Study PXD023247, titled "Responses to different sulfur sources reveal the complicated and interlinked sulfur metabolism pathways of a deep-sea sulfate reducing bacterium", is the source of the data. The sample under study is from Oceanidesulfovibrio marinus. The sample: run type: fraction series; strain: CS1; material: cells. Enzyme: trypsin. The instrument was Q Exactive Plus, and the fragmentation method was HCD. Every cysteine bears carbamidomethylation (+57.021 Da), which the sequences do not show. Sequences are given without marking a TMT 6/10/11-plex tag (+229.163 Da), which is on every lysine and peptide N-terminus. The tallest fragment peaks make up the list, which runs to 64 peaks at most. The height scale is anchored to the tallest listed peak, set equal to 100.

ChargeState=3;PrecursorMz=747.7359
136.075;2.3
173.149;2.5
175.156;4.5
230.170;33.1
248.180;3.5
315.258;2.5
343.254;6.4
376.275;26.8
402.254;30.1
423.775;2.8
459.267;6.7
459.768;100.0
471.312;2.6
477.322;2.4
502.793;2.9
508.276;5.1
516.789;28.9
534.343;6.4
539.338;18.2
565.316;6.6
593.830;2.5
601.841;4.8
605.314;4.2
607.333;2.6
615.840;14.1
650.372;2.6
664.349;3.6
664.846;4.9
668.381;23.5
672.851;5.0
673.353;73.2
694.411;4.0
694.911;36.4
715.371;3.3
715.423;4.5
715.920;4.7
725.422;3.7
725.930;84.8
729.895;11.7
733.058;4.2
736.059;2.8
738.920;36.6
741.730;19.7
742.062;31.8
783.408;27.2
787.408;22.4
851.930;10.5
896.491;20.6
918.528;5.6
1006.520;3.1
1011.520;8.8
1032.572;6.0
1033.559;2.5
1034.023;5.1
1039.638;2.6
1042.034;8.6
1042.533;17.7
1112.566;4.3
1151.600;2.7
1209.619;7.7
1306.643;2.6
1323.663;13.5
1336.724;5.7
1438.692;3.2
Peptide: TKDDNPTDIDEYK (99%)
Modifications: only the fixed ones; Calculated monoisotopic mass: 2240.1781 Da; Mass error: +3.5 ppm; Bonds covered: 10 of 12; Observed mass: 2240.186 Da; Order taken from the database: T1-D3
Fragment ions: 459.77 b4^2+ | 673.35 b8^2+ | 230.17 intact tag | 742.06 p-NH3^3+ | 402.25 b3^2+ | 516.79 b5^2+ | 783.41 y4 | 376.28 y1 | 668.38 y3 | 787.41 b10^2+ | 896.49 y5 | 741.73 p-H2O^3+ | 539.34 y2 | 615.84 b7^2+ | 1323.66 y9 | 729.90 b9^2+ | 851.93 b11^2+ | 1011.52 y6 | 1209.62 y8 | 565.32 b6^2+ | 1032.57 b5 | 918.53 b4 | 508.28 b5-NH3^2+ | 664.85 b8-NH3^2+ | 1112.57 y7 | 605.31 y8^2+ | 664.35 b8-H2O^2+ | 1438.69 y10 | 650.37 y3-H2O | 1306.64 y9-NH3 | 136.08 Y immonium